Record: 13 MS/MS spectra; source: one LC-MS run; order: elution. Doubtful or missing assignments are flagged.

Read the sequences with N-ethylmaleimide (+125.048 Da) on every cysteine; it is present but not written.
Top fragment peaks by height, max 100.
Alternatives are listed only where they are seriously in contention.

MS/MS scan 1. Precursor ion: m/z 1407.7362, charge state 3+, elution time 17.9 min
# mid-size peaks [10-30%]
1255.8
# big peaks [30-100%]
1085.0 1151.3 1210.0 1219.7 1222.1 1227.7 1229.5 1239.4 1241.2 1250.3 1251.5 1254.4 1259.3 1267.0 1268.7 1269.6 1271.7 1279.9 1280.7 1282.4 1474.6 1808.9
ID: unknown

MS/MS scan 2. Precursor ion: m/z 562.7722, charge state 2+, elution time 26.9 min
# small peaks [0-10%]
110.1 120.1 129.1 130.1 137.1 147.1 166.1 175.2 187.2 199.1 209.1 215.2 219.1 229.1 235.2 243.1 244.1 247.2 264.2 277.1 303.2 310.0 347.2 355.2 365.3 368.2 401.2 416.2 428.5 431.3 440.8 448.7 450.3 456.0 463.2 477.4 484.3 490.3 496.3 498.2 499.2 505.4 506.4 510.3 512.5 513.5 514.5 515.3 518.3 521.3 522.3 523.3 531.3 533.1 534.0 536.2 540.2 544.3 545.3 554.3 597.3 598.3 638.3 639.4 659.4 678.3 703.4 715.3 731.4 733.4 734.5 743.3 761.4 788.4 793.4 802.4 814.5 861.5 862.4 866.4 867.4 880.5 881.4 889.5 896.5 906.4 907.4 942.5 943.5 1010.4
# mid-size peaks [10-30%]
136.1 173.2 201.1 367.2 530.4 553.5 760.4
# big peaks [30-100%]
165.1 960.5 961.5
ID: no confident match

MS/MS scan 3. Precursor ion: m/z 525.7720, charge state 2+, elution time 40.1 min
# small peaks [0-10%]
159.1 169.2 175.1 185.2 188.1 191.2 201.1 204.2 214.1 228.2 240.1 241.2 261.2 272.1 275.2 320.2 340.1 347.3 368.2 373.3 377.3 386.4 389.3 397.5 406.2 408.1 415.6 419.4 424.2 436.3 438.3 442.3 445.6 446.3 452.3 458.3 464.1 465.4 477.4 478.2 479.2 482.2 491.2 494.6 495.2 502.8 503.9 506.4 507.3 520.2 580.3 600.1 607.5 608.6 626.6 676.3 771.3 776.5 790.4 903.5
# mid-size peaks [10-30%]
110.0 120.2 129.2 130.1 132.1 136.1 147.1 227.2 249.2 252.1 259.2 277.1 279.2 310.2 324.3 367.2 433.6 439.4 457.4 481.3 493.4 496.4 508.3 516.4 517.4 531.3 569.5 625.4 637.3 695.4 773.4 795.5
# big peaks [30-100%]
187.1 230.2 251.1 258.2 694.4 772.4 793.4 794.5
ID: AWVGGVGNYK - 99%
Mods: none
Peak identities:
| m/z | ion |
|---|---|
| 129.2 | y1-H2O |
| 136.1 | imm Y |
| 147.1 | y1 |
| 159.1 | imm W |
| 230.2 | a2 |
| 240.1 | b2-H2O |
| 258.2 | b2 |
| 310.2 | y2 |
| 406.2 | y3-H2O |
| 424.2 | y3 |
| 481.3 | y4 |
| 482.2 | y4+i |
| 580.3 | y5 |
| 637.3 | y6 |
| 676.3 | y7-H2O |
| 694.4 | y7 |
| 695.4 | y7+i |
| 776.5 | y8-NH3 |
| 793.4 | y8 |
| 794.5 | y8+i |

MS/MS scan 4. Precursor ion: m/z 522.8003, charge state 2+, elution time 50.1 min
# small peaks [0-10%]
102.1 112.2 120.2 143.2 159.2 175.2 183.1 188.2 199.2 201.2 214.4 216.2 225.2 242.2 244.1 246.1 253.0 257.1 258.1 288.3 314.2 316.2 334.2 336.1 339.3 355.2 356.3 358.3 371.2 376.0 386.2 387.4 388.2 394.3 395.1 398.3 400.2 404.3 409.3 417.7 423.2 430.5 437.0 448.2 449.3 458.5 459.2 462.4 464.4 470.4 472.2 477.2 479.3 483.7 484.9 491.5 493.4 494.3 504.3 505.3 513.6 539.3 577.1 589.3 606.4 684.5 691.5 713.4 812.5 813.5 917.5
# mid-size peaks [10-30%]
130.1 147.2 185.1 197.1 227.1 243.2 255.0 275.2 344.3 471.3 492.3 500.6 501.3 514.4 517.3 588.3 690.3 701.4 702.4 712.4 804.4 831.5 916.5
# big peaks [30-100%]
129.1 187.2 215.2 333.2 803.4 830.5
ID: TLEIALEQK - 99%
Mods: none
Peak identities:
| m/z | ion |
|---|---|
| 129.1 | y1-H2O |
| 147.2 | y1 |
| 187.2 | a2 |
| 197.1 | b2-H2O |
| 215.2 | b2 |
| 257.1 | y2-H2O |
| 275.2 | y2 |
| 316.2 | a3 |
| 344.3 | b3 |
| 386.2 | y3-H2O |
| 404.3 | y3 |
| 517.3 | y4 |
| 588.3 | y5 |
| 589.3 | y5+i |
| 701.4 | y6 |
| 702.4 | y6+i |
| 812.5 | y7-H2O |
| 830.5 | y7 |
| 831.5 | y7+i |

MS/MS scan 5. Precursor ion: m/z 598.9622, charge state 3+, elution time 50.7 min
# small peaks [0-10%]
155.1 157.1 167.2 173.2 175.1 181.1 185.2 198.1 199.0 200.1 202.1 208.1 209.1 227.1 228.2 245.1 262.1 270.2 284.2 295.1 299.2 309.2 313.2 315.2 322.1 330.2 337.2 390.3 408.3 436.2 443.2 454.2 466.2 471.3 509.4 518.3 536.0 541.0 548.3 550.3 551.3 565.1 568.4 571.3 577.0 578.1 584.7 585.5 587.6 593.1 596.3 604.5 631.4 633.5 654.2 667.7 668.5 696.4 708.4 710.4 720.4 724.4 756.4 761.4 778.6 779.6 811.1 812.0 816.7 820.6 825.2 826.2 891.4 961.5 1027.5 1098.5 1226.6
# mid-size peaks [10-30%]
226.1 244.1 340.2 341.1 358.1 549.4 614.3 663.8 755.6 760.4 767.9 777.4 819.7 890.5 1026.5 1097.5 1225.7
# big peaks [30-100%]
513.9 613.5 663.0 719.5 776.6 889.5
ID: unassigned

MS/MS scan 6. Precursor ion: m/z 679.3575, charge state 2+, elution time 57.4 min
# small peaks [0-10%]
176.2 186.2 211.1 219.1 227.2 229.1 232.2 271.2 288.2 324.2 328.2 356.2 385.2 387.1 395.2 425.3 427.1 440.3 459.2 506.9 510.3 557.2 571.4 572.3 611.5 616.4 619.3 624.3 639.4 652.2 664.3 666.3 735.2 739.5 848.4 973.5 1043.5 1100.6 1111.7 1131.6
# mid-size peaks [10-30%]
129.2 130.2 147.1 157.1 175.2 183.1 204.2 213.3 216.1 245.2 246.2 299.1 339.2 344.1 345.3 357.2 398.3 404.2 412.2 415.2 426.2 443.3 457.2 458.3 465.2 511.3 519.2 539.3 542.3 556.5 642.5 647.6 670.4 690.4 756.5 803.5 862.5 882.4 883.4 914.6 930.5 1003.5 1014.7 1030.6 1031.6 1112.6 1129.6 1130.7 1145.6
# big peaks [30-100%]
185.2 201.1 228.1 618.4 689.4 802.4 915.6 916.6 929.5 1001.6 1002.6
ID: GDGNVLIAVDTAGR - 99%
Mods: none
Peak identities:
| m/z | ion |
|---|---|
| 175.2 | y1 |
| 232.2 | y2 |
| 344.1 | b4 |
| 404.2 | y4 |
| 425.3 | b5-H2O |
| 426.2 | b5-NH3 |
| 427.1 | b5-NH3+i |
| 443.3 | b5 |
| 519.2 | y5 |
| 539.3 | b6-NH3 |
| 618.4 | y6 |
| 619.3 | y6+i |
| 670.4 | prec-H2O²⁺ |
| 689.4 | y7 |
| 690.4 | y7+i |
| 802.4 | y8 |
| 803.5 | y8+i |
| 915.6 | y9 |
| 916.6 | y9+i |
| 1014.7 | y10 |
| 1111.7 | y11-NH3 |

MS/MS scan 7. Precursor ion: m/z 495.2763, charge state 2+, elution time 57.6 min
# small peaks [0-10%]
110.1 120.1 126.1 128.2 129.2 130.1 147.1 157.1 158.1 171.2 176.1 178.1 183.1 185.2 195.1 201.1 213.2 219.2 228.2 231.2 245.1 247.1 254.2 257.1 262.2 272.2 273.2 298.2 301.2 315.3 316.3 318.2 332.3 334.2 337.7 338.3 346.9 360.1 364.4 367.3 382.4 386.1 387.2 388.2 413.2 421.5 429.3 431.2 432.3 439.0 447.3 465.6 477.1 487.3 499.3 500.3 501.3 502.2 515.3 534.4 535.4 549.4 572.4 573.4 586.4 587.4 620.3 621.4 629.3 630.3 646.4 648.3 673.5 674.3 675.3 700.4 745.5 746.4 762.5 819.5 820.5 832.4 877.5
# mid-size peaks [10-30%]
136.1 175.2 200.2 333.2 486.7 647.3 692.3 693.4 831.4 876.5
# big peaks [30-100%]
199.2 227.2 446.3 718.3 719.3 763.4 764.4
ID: unidentified

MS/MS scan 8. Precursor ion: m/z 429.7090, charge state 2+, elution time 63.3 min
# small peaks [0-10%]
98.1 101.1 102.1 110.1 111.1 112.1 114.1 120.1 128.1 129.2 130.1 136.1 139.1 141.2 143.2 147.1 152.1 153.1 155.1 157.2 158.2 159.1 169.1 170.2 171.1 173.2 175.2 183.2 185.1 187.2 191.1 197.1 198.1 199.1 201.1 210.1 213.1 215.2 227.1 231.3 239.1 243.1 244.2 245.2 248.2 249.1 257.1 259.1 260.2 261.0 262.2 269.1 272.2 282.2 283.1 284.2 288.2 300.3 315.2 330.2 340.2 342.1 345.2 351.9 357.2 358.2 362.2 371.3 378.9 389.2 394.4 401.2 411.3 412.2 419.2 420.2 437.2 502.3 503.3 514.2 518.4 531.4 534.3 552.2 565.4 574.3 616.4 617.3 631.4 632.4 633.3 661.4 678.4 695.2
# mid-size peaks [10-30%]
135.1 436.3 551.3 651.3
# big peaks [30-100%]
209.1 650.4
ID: unassigned

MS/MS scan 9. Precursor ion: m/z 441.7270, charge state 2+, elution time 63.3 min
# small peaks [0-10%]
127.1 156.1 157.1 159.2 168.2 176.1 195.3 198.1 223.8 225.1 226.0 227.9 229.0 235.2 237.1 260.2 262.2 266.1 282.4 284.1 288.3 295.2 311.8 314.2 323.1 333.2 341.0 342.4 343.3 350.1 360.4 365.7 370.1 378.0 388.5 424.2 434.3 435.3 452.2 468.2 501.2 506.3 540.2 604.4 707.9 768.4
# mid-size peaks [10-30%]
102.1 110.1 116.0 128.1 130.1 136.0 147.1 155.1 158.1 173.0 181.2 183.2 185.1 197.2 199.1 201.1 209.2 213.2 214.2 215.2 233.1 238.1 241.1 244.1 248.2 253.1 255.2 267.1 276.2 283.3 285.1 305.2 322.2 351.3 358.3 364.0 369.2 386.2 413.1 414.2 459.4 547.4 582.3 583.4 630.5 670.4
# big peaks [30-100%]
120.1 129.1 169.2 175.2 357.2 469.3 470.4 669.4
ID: unassigned

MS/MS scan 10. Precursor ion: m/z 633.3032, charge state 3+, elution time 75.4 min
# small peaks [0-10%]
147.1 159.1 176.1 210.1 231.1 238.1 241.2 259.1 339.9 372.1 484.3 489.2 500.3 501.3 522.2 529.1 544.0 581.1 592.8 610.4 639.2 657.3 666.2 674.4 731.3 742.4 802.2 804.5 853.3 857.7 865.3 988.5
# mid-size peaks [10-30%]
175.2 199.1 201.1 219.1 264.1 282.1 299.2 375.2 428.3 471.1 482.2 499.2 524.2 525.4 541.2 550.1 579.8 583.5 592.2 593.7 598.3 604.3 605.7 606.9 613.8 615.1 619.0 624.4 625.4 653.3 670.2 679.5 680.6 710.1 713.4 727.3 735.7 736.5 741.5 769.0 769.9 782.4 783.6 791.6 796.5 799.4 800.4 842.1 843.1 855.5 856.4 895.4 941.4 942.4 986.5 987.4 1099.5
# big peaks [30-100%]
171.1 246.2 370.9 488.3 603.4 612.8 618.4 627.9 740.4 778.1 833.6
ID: unidentified

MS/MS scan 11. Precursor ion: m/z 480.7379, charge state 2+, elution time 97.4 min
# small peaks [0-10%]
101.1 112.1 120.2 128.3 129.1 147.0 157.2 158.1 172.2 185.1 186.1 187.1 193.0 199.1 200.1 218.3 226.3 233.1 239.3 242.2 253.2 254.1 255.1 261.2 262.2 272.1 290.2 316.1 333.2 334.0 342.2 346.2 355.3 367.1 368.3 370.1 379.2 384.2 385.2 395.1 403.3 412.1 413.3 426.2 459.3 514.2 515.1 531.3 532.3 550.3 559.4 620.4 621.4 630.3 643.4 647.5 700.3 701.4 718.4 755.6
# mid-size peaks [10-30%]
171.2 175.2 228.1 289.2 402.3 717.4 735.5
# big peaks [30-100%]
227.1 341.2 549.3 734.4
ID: unassigned

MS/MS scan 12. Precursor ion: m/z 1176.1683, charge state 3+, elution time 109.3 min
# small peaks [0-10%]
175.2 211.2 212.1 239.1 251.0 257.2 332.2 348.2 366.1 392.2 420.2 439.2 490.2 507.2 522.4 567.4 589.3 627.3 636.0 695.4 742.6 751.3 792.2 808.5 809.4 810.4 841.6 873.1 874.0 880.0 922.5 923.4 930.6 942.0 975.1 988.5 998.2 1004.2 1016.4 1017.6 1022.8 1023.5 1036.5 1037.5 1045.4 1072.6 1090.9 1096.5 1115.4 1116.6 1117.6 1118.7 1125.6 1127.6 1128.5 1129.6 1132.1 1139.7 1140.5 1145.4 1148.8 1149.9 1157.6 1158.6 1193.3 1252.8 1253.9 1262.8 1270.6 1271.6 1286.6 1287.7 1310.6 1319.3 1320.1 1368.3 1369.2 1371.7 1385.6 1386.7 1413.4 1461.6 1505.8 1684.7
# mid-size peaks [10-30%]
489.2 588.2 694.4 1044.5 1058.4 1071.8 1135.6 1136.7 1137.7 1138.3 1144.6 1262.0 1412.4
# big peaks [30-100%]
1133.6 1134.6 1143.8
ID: unidentified

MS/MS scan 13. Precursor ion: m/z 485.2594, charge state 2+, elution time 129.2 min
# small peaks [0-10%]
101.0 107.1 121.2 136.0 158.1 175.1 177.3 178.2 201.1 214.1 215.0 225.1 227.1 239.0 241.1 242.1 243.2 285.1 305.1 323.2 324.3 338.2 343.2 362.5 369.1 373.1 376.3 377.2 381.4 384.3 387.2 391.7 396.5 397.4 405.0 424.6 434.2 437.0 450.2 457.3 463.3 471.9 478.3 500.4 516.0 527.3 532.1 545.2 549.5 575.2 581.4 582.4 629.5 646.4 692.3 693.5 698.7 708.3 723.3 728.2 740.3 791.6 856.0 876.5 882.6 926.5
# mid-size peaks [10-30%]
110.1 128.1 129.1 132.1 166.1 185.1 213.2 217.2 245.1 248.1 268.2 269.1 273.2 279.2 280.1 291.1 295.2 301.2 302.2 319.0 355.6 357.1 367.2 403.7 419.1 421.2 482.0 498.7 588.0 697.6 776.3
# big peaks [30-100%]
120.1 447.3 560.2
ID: unidentified

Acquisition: The study's record names Homo sapiens and Mus musculus. Experimental condition: extract: in-gel tryptic digest. The protease here was trypsin. The measurements used Orbitrap Fusion Lumos as the mass spectrometer and HCD for fragmentation. Expect fragment mass errors of up to 0.5 m/z.